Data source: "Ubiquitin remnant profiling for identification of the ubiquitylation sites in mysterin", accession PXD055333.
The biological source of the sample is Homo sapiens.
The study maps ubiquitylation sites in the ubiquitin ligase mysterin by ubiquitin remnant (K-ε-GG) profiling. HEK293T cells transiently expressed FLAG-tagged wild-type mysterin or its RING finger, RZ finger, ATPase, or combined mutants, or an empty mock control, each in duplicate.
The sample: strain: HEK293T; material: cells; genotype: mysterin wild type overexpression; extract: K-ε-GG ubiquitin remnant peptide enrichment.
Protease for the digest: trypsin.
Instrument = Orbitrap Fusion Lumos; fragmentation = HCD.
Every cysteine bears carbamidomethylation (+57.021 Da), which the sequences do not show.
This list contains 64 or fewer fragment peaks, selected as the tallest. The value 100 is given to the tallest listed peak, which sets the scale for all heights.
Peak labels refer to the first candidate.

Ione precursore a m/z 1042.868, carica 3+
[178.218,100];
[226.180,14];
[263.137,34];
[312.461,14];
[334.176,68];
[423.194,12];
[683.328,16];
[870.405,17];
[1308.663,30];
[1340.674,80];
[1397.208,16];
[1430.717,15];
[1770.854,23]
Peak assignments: 870.405 y7, 1770.854 y14, 1340.674 y22^2, 1397.208 y23^2 +L, 263.137 b2 +VY, 334.176 b3 +A, 1308.663 y22-CH4SO^2, 683.328 internal PEDLVE
First choice: VYALPEDLVEVKPK[GG]MVMTVFACLM[Oxidation]GR (weak) or VYALPEDLVEVKPK[GG]MVM[Oxidation]TVFACLMGR (very weak) or VYALPEDLVEVKPK[GG]M[Oxidation]VMTVFACLMGR (very weak)
Measured neutral mass: 3125.582 Da